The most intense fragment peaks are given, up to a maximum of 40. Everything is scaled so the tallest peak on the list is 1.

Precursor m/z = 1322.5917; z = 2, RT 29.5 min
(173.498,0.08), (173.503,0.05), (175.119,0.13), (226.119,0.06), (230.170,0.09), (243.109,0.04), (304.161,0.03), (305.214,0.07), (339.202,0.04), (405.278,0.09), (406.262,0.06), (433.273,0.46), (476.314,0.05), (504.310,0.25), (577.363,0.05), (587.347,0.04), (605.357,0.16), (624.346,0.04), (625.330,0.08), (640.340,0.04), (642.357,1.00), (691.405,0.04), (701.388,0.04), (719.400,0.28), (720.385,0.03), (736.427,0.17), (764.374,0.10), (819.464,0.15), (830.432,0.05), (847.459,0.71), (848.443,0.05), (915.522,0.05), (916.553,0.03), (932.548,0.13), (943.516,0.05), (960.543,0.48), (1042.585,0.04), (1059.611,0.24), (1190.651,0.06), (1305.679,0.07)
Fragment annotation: 175.119 [y1 +R], 304.161 [y2 +E], 642.357 [y5 +PQL], 406.262 [b1 +(+304.21)-T], 764.374 [b4 +END], 624.346 [y5-H2O], 625.330 [y5-NH3], 339.202 [internal PQL], 305.214 [cleaved tag]
Possible identities: {"(+304.21)-TENDENGQAENFSM(+15.99)DPQLER": "probable, 90%"}
Calculated mass: 2643.1679 Da
Mass error: +0.3 ppm
Cleavages seen: 5 of 19
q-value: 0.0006
Taxon: Rattus norvegicus
Stretches of unproven order: E2-D4, E5-D15, P16-L18

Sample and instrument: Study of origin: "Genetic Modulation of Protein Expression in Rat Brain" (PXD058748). The sample analysed here came from Rattus norvegicus. Sample details: material: whole brain. Digestion was done with trypsin. Spectra from Orbitrap Fusion, fragmentation method HCD.